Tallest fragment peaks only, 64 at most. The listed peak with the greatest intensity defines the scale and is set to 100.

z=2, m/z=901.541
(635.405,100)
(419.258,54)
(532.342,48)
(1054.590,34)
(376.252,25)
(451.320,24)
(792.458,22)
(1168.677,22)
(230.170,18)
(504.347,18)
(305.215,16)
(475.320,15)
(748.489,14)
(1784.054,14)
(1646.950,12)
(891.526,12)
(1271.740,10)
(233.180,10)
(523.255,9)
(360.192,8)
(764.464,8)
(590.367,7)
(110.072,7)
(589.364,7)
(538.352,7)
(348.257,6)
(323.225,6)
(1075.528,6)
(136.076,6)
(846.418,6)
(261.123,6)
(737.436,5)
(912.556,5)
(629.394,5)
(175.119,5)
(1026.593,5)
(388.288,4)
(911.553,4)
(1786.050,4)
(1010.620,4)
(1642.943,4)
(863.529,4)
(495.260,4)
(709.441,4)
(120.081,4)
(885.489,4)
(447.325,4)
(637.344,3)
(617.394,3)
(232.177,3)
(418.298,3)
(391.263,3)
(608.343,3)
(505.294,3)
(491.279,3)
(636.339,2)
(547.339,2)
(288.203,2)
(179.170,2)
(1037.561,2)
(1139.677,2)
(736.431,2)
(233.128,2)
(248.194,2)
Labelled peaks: 635.405 [y3], 419.258 [b1], 532.342 [b2], 1054.590 [b6], 451.320 [y1], 792.458 [b4], 504.347 [a2], 305.215 [whole tag], 748.489 [y4], 891.526 [b5], 523.255 [int PYVY], 360.192 [int PYV], 764.464 [a4], 538.352 [y2], 136.076 [Y immonium], 261.123 [int PY], 912.556 [y5 13C], 629.394 [b3], 1026.593 [a6], 911.553 [y5], 1010.620 [y6], 863.529 [a5], 617.394 [y3-H2O], 391.263 [a1], 636.339 [int PYVYI], 1037.561 [b6-NH3], 233.128 [int PY-CO]
Proposed peptide: [TMTpro]-NLPYVYIPSK[TMTpro]
Certainty: high
Modifications: a TMTpro tag on the N-terminus and a TMTpro tag on K10
Molecular formula: C74[13C]14H138N14[15N]4O21
Matched intensity: 63%
Backbone bonds with an ion: 9 of 9
Protein: H/ACA ribonucleoprotein complex subunit 2 (NHP2, A0A9F2Q2N1)
Position in protein: 101-110
Order not shown by the fragments: none

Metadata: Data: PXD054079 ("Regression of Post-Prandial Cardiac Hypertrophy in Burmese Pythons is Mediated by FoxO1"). Sample organism: Python bivittatus. Protein digestion was performed with trypsin. The mass spectrometer was Q Exactive HF-X. These are deconvoluted peaks, so an ion of higher charge, the precursor included, can appear at its 1+ m/z.